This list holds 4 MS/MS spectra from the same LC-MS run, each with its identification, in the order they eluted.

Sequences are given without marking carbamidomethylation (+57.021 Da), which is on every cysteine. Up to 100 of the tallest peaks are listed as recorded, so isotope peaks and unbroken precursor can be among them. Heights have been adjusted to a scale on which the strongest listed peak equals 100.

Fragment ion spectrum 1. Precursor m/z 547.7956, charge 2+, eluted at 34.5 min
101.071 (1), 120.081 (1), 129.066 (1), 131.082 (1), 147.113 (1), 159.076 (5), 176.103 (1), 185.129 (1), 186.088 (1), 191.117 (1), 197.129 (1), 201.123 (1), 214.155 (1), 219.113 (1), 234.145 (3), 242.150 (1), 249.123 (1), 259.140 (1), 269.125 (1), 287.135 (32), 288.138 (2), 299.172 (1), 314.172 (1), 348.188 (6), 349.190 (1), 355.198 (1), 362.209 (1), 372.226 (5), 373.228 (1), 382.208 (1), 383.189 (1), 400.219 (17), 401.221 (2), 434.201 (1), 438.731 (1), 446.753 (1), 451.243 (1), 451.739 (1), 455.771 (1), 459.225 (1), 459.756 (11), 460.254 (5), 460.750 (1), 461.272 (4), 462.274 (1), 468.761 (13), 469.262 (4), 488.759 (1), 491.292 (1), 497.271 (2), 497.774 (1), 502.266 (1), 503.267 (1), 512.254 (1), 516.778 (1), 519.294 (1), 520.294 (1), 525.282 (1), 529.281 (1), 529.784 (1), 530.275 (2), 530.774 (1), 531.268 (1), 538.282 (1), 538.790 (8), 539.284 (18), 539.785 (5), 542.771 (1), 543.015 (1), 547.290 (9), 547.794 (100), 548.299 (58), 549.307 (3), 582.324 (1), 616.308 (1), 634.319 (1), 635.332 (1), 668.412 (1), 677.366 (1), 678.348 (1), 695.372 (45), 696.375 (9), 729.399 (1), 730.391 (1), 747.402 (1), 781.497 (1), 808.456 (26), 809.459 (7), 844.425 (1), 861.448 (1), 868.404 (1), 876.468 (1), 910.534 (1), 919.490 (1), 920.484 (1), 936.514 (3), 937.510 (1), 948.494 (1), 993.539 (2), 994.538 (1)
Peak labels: {"101.071": "immonium Q", "120.081": "immonium F", "131.082": "a2", "147.113": "y1", "159.076": "b2", "186.088": "internal GQ", "201.123": "internal SL", "214.155": "internal QI-28", "234.145": "y2", "242.150": "internal QI", "259.140": "a3", "269.125": "b3-18", "287.135": "b3", "288.138": "b3 isotope", "299.172": "internal GQI", "348.188": "y3", "349.190": "y3 isotope", "372.226": "a4", "373.228": "a4 isotope", "382.208": "b4-18", "383.189": "b4-17", "400.219": "b4", "401.221": "b4 isotope", "459.756": "y8-18(2+)", "460.254": "y8-18(2+) isotope", "461.272": "y4", "462.274": "y4 isotope", "468.761": "y8(2+)", "469.262": "y8(2+) isotope", "488.759": "y9-17(2+)", "497.271": "y9(2+)", "497.774": "y9(2+) isotope", "529.281": "b5-18", "538.790": "p-18(2+)", "539.284": "p-17(2+)", "539.785": "p-17(2+) isotope", "547.794": "p(2+)", "548.299": "p(2+) isotope", "616.308": "b6-18", "634.319": "b6", "677.366": "y6-18", "678.348": "y6-17", "695.372": "y6", "696.375": "y6 isotope", "729.399": "b7-18", "747.402": "b7", "808.456": "y7", "809.459": "y7 isotope", "844.425": "b8-17", "861.448": "b8", "919.490": "y8-17", "936.514": "y8", "937.510": "y8 isotope", "993.539": "y9", "994.538": "y9 isotope"}
Suggested sequence: TGQIFSLNSK
Confidence in the match: 0.99
Other candidates: none in contention
Likely also present: LAEIAHSLLK/2 at m/z 547.83, with b2 185.129, b3 314.172, y6 668.412, y7 781.497, y8 910.534

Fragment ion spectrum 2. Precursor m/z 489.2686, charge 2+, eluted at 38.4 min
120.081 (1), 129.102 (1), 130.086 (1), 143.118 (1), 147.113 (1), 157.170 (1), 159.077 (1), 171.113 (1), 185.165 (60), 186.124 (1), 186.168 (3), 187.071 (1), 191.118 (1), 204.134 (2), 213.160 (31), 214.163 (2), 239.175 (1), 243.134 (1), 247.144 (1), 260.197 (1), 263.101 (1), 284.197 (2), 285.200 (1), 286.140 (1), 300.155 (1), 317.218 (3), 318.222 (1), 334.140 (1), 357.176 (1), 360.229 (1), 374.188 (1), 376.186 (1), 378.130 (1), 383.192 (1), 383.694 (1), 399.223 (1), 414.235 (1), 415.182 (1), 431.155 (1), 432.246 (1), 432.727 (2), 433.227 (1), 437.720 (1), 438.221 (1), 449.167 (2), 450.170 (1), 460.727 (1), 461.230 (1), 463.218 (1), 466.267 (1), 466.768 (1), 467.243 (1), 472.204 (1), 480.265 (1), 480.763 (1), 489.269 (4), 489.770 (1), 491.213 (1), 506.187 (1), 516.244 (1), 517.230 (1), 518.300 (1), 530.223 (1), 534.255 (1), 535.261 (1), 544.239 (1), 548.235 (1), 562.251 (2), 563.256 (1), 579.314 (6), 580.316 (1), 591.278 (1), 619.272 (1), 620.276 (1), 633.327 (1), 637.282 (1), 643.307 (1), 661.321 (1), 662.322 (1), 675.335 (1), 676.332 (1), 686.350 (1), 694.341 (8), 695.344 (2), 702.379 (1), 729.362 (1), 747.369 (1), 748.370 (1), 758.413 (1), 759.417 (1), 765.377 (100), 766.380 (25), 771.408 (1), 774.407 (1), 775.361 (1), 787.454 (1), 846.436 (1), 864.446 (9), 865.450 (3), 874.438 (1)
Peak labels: {"120.081": "immonium F", "129.102": "y1-18", "130.086": "y1-17", "143.118": "internal VA-28", "147.113": "y1", "159.077": "internal AD-28", "171.113": "internal VA", "185.165": "a2", "186.124": "y2-18", "186.168": "a2 isotope", "187.071": "internal AD", "204.134": "y2", "213.160": "b2", "214.163": "b2 isotope", "263.101": "internal DF", "284.197": "b3", "285.200": "b3 isotope", "286.140": "internal VAD", "317.218": "y3", "318.222": "y3 isotope", "334.140": "internal ADF", "374.188": "y7-18(2+)", "376.186": "internal FDL", "378.130": "internal DFD", "383.192": "y7(2+)", "383.694": "y7(2+) isotope", "399.223": "b4", "414.235": "y4-18", "432.246": "y4", "432.727": "y8(2+)", "433.227": "y8(2+) isotope", "449.167": "internal ADFD", "450.170": "internal ADFD isotope", "480.265": "p-18(2+)", "480.763": "p-18(2+) isotope", "489.269": "p(2+)", "489.770": "p(2+) isotope", "491.213": "internal DFDL", "579.314": "y5", "580.316": "y5 isotope", "633.327": "a6", "643.307": "b6-18", "661.321": "b6", "662.322": "b6 isotope", "676.332": "y6-18", "694.341": "y6", "695.344": "y6 isotope", "747.369": "y7-18", "748.370": "y7-18 isotope", "765.377": "y7", "766.380": "y7 isotope", "774.407": "b7", "846.436": "y8-18", "864.446": "y8", "865.450": "y8 isotope"}
Suggested sequence: LVADFDLGK
Confidence in the match: 0.99
Other candidates: none in contention

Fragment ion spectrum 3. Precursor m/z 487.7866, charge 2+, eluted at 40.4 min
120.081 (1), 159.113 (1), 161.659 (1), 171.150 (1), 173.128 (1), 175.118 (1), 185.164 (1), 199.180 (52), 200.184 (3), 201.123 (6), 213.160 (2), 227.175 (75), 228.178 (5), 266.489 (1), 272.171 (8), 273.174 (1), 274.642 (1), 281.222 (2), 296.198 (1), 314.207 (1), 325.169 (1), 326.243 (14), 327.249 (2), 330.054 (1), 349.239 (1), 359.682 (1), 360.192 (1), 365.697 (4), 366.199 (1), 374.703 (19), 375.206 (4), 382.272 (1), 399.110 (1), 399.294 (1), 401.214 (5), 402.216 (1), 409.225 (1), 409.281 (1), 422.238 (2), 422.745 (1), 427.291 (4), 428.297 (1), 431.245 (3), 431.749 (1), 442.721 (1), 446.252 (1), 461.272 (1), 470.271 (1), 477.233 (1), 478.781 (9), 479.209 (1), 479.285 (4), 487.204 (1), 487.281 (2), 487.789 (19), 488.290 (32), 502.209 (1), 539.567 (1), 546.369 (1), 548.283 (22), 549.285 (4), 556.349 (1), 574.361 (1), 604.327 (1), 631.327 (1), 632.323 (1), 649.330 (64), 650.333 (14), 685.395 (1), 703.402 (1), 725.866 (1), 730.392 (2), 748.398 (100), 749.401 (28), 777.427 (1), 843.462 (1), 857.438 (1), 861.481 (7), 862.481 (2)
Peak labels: {"120.081": "immonium F", "173.128": "internal VT-28", "175.118": "y1", "185.164": "internal LV-28", "199.180": "a2", "200.184": "a2 isotope", "201.123": "internal VT", "213.160": "internal LV", "227.175": "b2", "228.178": "b2 isotope", "272.171": "y2", "273.174": "y2 isotope", "274.642": "y4(2+)", "296.198": "internal LVT-18", "314.207": "internal LVT", "325.169": "y5(2+)", "326.243": "b3", "327.249": "b3 isotope", "365.697": "y6-18(2+)", "366.199": "y6-18(2+) isotope", "374.703": "y6(2+)", "375.206": "y6(2+) isotope", "399.294": "a4", "401.214": "y3", "402.216": "y3 isotope", "409.281": "b4-18", "422.238": "y7-18(2+)", "427.291": "b4", "428.297": "b4 isotope", "431.245": "y7(2+)", "431.749": "y7(2+) isotope", "461.272": "internal LVTF", "477.233": "internal VTFE", "478.781": "p-18(2+)", "479.285": "p-18(2+) isotope", "487.789": "p(2+)", "548.283": "y4", "549.285": "y4 isotope", "556.349": "b5-18", "574.361": "b5", "649.330": "y5", "650.333": "y5 isotope", "685.395": "b6-18", "703.402": "b6", "730.392": "y6-18", "748.398": "y6", "749.401": "y6 isotope", "861.481": "y7", "862.481": "y7 isotope"}
Suggested sequence: LLVTFEPR
Confidence in the match: 0.99
Other candidates: none in contention

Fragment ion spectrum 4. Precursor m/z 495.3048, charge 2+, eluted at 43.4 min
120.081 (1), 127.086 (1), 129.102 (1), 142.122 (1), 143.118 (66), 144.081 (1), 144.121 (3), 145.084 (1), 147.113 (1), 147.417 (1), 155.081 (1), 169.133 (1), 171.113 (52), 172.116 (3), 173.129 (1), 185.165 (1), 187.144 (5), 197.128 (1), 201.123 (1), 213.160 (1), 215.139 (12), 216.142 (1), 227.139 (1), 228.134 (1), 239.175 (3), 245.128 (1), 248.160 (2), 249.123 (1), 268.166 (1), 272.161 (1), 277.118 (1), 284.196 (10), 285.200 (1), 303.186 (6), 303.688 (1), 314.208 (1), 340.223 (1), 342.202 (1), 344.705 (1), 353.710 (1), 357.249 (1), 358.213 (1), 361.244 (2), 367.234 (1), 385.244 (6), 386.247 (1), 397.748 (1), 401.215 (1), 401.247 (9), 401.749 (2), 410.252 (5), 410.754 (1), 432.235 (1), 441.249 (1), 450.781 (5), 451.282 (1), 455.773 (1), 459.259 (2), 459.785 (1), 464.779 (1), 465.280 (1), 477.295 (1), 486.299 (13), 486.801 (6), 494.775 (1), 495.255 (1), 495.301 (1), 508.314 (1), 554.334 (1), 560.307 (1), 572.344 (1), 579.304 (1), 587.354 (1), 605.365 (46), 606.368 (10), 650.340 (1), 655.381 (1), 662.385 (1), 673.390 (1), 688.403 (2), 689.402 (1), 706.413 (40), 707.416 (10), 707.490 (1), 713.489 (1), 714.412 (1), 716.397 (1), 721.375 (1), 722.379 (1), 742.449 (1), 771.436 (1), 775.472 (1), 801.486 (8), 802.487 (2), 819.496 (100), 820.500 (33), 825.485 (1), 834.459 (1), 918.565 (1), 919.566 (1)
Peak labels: {"120.081": "immonium F", "129.102": "y1-18", "143.118": "a2", "144.121": "a2 isotope", "147.113": "y1", "171.113": "b2", "172.116": "b2 isotope", "185.165": "internal VL-28", "187.144": "internal LT-28", "197.128": "internal LT-18", "213.160": "internal VL", "215.139": "internal LT", "216.142": "internal LT isotope", "245.128": "internal PF", "248.160": "y2", "284.196": "b3", "285.200": "b3 isotope", "303.186": "y5(2+)", "303.688": "y5(2+) isotope", "314.208": "internal VLT", "344.705": "y6-18(2+)", "353.710": "y6(2+)", "357.249": "a4", "358.213": "internal PFL", "361.244": "y3", "367.234": "b4-18", "385.244": "b4", "386.247": "b4 isotope", "401.247": "y7-18(2+)", "401.749": "y7-18(2+) isotope", "410.252": "y7(2+)", "410.754": "y7(2+) isotope", "450.781": "y8-18(2+)", "451.282": "y8-18(2+) isotope", "459.259": "internal LTPF", "459.785": "y8(2+)", "486.299": "p-18(2+)", "486.801": "p-18(2+) isotope", "495.301": "p(2+)", "508.314": "y4", "587.354": "y5-18", "605.365": "y5", "606.368": "y5 isotope", "688.403": "y6-18", "689.402": "y6-18 isotope", "706.413": "y6", "707.416": "y6 isotope", "742.449": "b7", "801.486": "y7-18", "802.487": "y7-18 isotope", "819.496": "y7", "820.500": "y7 isotope", "825.485": "b8-18", "918.565": "y8", "919.566": "y8 isotope"}
Suggested sequence: AVLTPFLTK
Confidence in the match: 0.99
Other candidates: none in contention

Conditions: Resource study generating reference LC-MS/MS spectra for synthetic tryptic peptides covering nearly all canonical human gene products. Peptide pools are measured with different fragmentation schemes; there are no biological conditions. Sample conditions: run type: standard. Frag. method: HCD. Material: synthetic peptides.